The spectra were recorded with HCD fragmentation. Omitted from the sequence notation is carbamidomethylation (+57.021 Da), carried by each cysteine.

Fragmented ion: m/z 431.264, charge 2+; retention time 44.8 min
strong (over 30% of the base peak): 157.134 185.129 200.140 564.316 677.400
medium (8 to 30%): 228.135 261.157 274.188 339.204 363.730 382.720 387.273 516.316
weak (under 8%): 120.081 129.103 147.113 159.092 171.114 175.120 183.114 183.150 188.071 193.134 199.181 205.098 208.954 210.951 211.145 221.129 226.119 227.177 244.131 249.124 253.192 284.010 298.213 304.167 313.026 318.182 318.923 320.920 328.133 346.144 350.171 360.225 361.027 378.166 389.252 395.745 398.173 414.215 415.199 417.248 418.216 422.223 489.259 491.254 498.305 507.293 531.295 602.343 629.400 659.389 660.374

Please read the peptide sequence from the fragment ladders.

The 2+ precursor at m/z 431.264 corresponds to a neutral mass of 860.513 Da.

y-ion series, C-terminus onward, starting at 19.018 (water plus a proton):
y1 147.113: +128.095 = K
y2 261.157: +114.044 = N
y3 360.225: +99.068 = V
y4 507.293: +147.068 = F
y5 564.316: +57.023 = G
y6 677.400: +113.084 = L/I
Difference between MH+ and the last y ion: 184.12 = a gap that could be A + L/I

From the N-terminus, the b series, with one proton (1.007) as its origin:
b2 185.129: +184.122 = a gap that could be A + L/I
b3 298.213: +113.084 = L/I

These steps get as far as (184.122 Da)LGFVNK, leaving the gaps open. Leu and Ile weigh the same, so both are written L.

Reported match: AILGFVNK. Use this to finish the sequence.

- AI: calculated 184.121, observed 184.122
Its calculated mass is 860.512 Da, and the precursor gives 860.513.

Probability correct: 99%
Labelled peaks: 677.400: y6, 157.134: a2, 564.316: y5, 185.129: b2, 261.157: y2, 339.204: y6^2, 205.098: internal GF, 507.293: y4, 318.182: internal LGF, 360.225: y3, 298.213: b3, 120.081: immonium F, 660.374: y6-NH3, 129.103: y1-H2O, 395.745: y7^2, 417.248: internal LGFV, 244.131: y2-NH3, 171.114: internal LG, 147.113: y1, 304.167: internal GFV, 199.181: internal IL-CO, 227.177: internal IL